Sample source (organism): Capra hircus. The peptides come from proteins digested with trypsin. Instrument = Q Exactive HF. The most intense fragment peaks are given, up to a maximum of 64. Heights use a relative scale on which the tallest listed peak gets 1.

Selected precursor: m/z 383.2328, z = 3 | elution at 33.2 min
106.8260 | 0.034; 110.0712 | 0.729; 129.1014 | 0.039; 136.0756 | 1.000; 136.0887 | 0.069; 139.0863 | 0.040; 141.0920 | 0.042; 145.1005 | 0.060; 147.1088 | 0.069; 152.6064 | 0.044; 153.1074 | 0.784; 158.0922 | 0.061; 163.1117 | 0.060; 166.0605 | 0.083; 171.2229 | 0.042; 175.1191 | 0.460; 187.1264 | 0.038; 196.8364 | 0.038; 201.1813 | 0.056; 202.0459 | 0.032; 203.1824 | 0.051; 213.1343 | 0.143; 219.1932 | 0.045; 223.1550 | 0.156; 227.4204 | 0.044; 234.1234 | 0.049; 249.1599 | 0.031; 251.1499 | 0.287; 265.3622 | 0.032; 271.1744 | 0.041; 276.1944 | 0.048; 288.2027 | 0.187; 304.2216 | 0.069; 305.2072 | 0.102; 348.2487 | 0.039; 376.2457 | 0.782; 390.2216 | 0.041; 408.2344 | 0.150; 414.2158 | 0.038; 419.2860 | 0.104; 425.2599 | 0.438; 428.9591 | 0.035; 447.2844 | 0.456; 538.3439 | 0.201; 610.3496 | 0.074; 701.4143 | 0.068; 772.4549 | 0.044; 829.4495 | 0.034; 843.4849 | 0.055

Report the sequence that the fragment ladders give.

Precursor m/z = 383.2328, charge = 3+, neutral mass = 1146.677 Da.

We read the y series from the C-terminus, starting from water plus a proton (19.018):
y1 175.1191: +156.1013 = R
y2 288.2027: +113.0836 = L/I
y3 425.2599: +137.0572 = H
y4 538.3439: +113.0840 = L/I
y5 701.4143: +163.0704 = Y
y6 772.4549: +71.0406 = A
From the last y ion to the intact peptide (MH+): 375.23 = A with the terminal +304.21

b-ion series, N-terminus onward, starting at 1.007 (a proton):
b1 376.2457: +375.2384 = A with the terminal +304.21
b2 447.2844: +71.0387 = A
b3 610.3496: +163.0652 = Y

Peptide match [iTRAQ8plex]-AAYIHLR; calc. mass 1146.682 Da. These steps cannot tell L from I.

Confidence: firm, 99%
Assigned peaks:
m/z 136.0756: immonium Y
m/z 376.2457: b1+
m/z 110.0712: immonium H
m/z 175.1191: y1+
m/z 447.2844: b2+
m/z 425.2599: y3+
m/z 251.1499: int. IH
m/z 538.3439: y4+
m/z 288.2027: y2+
m/z 223.1550: int. IH-CO
m/z 408.2344: y3-NH3+
m/z 213.1343: y3++
m/z 419.2860: a2+
m/z 610.3496: b3+
m/z 701.4143: y5+
m/z 158.0922: y1-NH3+
m/z 772.4549: y6+
m/z 271.1744: y2-NH3+
m/z 348.2487: a1+
m/z 414.2158: int. YIH